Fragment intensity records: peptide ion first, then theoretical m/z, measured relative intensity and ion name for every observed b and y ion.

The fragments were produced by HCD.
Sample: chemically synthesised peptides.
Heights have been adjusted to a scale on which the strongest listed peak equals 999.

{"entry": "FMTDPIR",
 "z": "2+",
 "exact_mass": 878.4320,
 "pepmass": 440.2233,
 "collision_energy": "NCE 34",
 "Mz": [175.119, 279.116, 288.203, 385.256, 500.283, 601.330, 732.371],
 "rel_int": [387, 42, 25, 999, 52, 369, 143],
 "assignment": ["y1+", "b2+", "y2+", "y3+", "y4+", "y5+", "y6+"]}

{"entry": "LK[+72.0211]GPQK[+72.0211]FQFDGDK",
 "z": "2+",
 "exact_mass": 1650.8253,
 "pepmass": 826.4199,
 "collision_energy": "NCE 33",
 "Mz": [147.113, 262.140, 314.207, 319.161, 371.229, 434.188, 581.257, 596.340, 641.309, 669.820, 709.315, 769.878, 796.456, 856.384, 943.525, 1056.500, 1184.558, 1281.611, 1333.679, 1338.632],
 "rel_int": [173, 96, 398, 348, 215, 228, 288, 35, 249, 114, 251, 65, 33, 560, 27, 366, 71, 274, 18, 999],
 "assignment": ["y1+", "y2+", "b2+", "y3+", "b3+", "y4+", "y5+", "b5+", "y10++", "y11++", "y6+", "y12++", "b6+", "y7+", "b7+", "y8+", "y9+", "y10+", "b10+", "y11+"]}

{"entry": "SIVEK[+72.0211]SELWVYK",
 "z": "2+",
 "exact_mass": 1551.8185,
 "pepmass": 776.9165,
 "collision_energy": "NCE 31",
 "Mz": [147.113, 201.123, 300.192, 310.176, 409.245, 419.229, 429.234, 479.758, 562.803, 595.324, 627.324, 676.858, 708.408, 837.451, 924.483, 958.509, 1124.599, 1144.589, 1253.641, 1352.710],
 "rel_int": [344, 999, 276, 375, 221, 6, 247, 24, 23, 164, 63, 26, 110, 75, 415, 54, 216, 5, 211, 170],
 "assignment": ["y1+", "b2+", "b3+", "y2+", "y3+", "y6++", "b4+", "b8++", "y8++", "y4+", "y9++", "y10++", "y5+", "y6+", "y7+", "b8+", "y8+", "b9+", "y9+", "y10+"]}

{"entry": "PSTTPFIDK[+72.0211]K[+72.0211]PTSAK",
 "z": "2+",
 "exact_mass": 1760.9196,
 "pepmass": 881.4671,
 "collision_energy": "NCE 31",
 "Mz": [147.113, 185.092, 218.150, 286.140, 305.182, 387.187, 406.230, 452.261, 503.282, 530.271, 631.309, 639.851, 688.377, 703.398, 729.380, 738.901, 744.393, 832.941, 859.420, 903.515, 1018.542, 1059.536, 1131.626, 1259.652, 1278.694, 1375.747, 1476.794, 1664.874],
 "rel_int": [338, 318, 147, 237, 86, 238, 8, 42, 821, 81, 118, 25, 374, 169, 25, 48, 40, 36, 20, 201, 407, 23, 97, 85, 175, 999, 105, 49],
 "assignment": ["y1+", "b2+", "y2+", "b3+", "y3+", "b4+", "y4+", "y7++", "y5+", "b9++", "b6+", "y10++", "y11++", "y6+", "b12++", "y12++", "b7+", "y14++", "b8+", "y7+", "y8+", "b9+", "y9+", "b10+", "y10+", "y11+", "y12+", "y14+"]}

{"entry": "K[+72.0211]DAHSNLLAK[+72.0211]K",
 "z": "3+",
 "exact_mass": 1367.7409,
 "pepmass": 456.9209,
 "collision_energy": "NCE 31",
 "Mz": [147.113, 194.097, 209.637, 262.627, 266.179, 306.143, 316.150, 322.721, 347.229, 363.164, 379.742, 418.266, 419.706, 476.248, 491.788, 511.767, 524.246, 531.350, 584.820, 611.278, 644.434, 725.321, 758.477, 838.405, 845.509, 982.568, 1022.527],
 "rel_int": [999, 13, 19, 166, 94, 38, 105, 18, 375, 375, 8, 831, 10, 44, 70, 11, 354, 420, 206, 60, 115, 409, 11, 328, 14, 12, 64],
 "assignment": ["y1+", "b3++", "y3++", "b4++", "y4++", "b5++", "b2+", "y5++", "y2+", "b6++", "y6++", "y3+", "b7++", "b8++", "y8++", "b9++", "b4+", "y4+", "y10++", "b5+", "y5+", "b6+", "y6+", "b7+", "y7+", "y8+", "b9+"]}

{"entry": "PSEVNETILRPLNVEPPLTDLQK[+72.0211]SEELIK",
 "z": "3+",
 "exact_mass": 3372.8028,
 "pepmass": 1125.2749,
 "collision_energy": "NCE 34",
 "Mz": [147.113, 185.092, 260.197, 314.135, 413.203, 732.396, 841.964, 1159.657, 1585.868, 1682.921, 1691.896],
 "rel_int": [500, 308, 291, 669, 424, 233, 999, 252, 227, 488, 732],
 "assignment": ["y1+", "b2+", "y2+", "b3+", "b4+", "b13++", "y14++", "y9+", "y13+", "y14+", "b15+"]}

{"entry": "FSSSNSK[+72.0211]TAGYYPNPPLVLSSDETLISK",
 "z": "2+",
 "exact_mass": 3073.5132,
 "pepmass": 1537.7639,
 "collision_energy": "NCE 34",
 "Mz": [147.113, 234.145, 347.229, 561.361, 610.247, 690.403, 805.430, 892.462, 979.494, 1092.578, 1191.647, 1401.784, 1498.836, 1612.879, 1709.932, 1872.995],
 "rel_int": [58, 257, 154, 129, 98, 123, 95, 91, 261, 280, 114, 173, 999, 78, 420, 123],
 "assignment": ["y1+", "y2+", "y3+", "y5+", "b6+", "y6+", "y7+", "y8+", "y9+", "y10+", "y11+", "y13+", "y14+", "y15+", "y16+", "y17+"]}